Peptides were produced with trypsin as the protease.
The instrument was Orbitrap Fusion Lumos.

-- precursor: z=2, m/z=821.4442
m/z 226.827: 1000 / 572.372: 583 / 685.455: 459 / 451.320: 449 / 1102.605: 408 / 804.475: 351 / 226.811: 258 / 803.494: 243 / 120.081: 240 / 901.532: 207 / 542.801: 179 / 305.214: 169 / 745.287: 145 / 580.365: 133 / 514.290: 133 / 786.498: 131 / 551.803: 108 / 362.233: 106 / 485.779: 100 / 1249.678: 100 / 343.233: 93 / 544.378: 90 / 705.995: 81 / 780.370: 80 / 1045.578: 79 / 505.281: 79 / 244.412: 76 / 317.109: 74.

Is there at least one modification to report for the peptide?
Modified: yes (a TMTpro tag on the N-terminus).

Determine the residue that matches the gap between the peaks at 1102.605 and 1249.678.
They sit 147.073 apart, and that matches phenylalanine (F) (residue mass 147.068).

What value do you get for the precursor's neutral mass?
Evaluating 2 × (m/z − 1.00728) gives 1640.874 Da.

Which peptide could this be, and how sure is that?
[TMTpro]-GPILTDSGGFQVF, 99%

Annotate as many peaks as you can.
  362.233 b1
  572.372 b3
  685.455 b4
  786.498 b5
  901.532 b6
  1045.578 b8
  1102.605 b9
  1249.678 b10
  544.378 a3
  317.109 int. DSGG
  120.081 imm. F
  305.214 cleaved tag